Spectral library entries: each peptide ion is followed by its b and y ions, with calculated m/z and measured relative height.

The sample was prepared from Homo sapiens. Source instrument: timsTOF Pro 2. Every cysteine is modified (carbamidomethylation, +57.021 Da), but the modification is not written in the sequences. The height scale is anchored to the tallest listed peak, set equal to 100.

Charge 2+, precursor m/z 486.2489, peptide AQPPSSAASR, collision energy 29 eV
333.19	14	y3
404.23	15	y4
481.24	14	b5
491.26	39	y5
568.27	16	b6
578.29	25	y6
675.34	19	y7
772.39	100	y8

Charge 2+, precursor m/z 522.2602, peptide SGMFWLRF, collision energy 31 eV
276.10	33	b3
322.19	57	y2
423.17	24	b4
435.27	88	y3
609.25	21	b5
621.35	68	y4
722.33	11	b6
768.42	100	y5
878.43	21	b7
899.46	66	y6
956.48	57	y7

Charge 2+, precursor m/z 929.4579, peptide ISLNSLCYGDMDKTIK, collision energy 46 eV
260.20	95	y2
361.24	9	y3
428.25	100	b4
489.34	50	y4
515.28	23	b5
604.37	54	y5
735.41	62	y6
850.43	36	y7
907.46	57	y8
951.46	50	b8
1123.51	46	b10
1230.55	66	y10
1343.63	28	y11
1430.67	53	y12
1497.67	92	b13
1598.72	30	b14

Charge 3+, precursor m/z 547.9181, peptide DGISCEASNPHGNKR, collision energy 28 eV
286.14	100	b3
303.21	24	y2
474.28	70	y4
490.75	57	y9(2+)
555.28	77	y10(2+)
611.34	23	y5
635.29	46	y11(2+)
662.24	35	b6
678.81	84	y12(2+)
708.39	55	y6
733.28	66	b7
735.35	45	y13(2+)
822.43	41	y7
980.50	34	y9